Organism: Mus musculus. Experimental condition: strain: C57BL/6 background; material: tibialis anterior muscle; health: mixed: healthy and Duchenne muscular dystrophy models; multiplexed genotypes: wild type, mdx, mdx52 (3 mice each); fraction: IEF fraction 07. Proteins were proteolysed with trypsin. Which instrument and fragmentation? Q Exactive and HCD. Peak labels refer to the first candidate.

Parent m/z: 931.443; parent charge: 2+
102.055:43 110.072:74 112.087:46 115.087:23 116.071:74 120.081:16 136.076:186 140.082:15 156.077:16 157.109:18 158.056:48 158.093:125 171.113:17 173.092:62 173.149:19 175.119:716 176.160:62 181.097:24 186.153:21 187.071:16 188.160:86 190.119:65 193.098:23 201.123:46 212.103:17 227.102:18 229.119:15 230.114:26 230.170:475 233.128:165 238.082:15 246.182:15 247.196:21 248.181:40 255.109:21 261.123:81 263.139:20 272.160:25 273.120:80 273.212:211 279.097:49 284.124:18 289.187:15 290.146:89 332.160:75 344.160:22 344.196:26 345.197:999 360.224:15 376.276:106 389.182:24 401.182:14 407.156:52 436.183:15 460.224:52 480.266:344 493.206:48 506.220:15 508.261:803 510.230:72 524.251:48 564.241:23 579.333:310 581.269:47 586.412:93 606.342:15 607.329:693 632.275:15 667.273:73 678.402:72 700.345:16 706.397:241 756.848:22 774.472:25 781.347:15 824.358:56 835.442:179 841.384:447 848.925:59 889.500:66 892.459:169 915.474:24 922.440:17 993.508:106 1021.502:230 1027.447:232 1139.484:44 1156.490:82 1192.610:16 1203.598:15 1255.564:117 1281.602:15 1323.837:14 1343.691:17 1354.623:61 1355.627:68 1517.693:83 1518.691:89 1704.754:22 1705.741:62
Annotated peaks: y1 +R at 175.119, y2 +D at 290.146, y4 +GY at 510.230, y5 +A at 581.269, y7 +PY at 841.384, y9 +GE at 1027.447, y10 +E at 1156.490, y11 +V at 1255.564, y12 +V at 1354.623, y13 +Y at 1517.693, b1 +[+229.1629]-D at 345.197, b2 +Y at 508.261, b3 +V at 607.329, b4 +V at 706.397, b5 +E at 835.442, b6 +G at 892.459, b7 +E at 1021.502, y1-H2O at 157.109, y1-NH3 at 158.093, y2-NH3 at 273.120, y3-NH3 at 436.183, y4-NH3 at 493.206, y5-NH3 at 564.241, y7-NH3 at 824.358, a2 at 480.266, a3 at 579.333, a4 at 678.402, a7 at 993.508, precursor-H2O++ at 922.440, int. EG at 187.071, int. VE-CO at 201.123, int. EP at 227.102, int. VE at 229.119, int. PY-CO at 233.128, int. PY at 261.123, int. YV at 263.139, int. YD at 279.097, int. GEP at 284.124, int. PYA at 332.160, int. PYAG at 389.182, int. AGYD at 407.156, int. PYAGYD at 667.273, imm. E at 102.055, imm. R-NH3 at 112.087, imm. Y at 136.076, intact tag at 230.170, y12 iso1 at 1355.627, y13 iso1 at 1518.691
Hits:
#1 [+229.1629]-DYVVEGEPYAGYDR - almost certain, 99%
Elemental formula: C81[13C]4H121N18[15N]O28
Theoretical neutral mass: 1860.8733 Da
Explained intensity: 81%
Taxon: Mus musculus
Precursor neutral mass: 1860.871 Da